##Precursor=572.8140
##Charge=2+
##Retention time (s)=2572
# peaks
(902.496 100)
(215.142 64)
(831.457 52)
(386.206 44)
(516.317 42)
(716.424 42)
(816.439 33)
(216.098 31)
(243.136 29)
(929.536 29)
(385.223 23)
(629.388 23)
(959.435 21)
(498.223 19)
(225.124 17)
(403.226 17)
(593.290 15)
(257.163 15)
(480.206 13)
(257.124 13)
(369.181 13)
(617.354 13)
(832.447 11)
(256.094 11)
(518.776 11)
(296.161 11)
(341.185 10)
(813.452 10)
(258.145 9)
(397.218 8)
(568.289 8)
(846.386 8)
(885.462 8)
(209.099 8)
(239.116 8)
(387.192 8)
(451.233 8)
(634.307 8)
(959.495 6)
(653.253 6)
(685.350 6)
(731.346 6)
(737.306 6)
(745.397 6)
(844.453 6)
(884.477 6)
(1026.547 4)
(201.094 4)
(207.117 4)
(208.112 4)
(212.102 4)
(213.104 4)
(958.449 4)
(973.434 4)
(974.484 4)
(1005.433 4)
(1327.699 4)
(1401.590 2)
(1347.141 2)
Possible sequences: {"ELADSLIQQK": 0.99}
Mods: none
Molecular formula: C49H85N13O18
Calculated mass: 1143.6136 Da
Intensity explained: 58%
Cleavages seen: 6 of 9
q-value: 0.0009
Residues the ladder does not order: E1-L2, Q8-K10
Ion assignments: 215.142: a2 | 225.124: b2-H2O | 243.136: b2 | 257.124: int(QQ) | 257.163: y2-H2O | 258.145: y2-NH3 | 296.161: b3-H2O | 386.206: y3-NH3 | 403.226: y3 | 498.223: b5-H2O | 516.317: y4 | 629.388: y5 | 716.424: y6 | 813.452: y7-H2O | 831.457: y7 | 884.477: y8-H2O | 885.462: y8-NH3 | 902.496: y8

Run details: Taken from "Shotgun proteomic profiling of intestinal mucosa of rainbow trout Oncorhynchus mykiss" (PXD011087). The biological source of the sample is Oncorhynchus mykiss. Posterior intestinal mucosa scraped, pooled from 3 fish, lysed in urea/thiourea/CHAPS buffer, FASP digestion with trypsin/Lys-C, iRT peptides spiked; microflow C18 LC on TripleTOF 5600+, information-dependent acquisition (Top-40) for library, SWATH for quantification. Sample conditions: material: posterior intestinal mucosa; treatment: Yersinia ruckeri biotype 2 (A7959-11) bath exposure; time: 3 days post exposure; extract: FASP tryptic digest. Protein digestion was performed with trypsin. Instrument = TripleTOF 5600.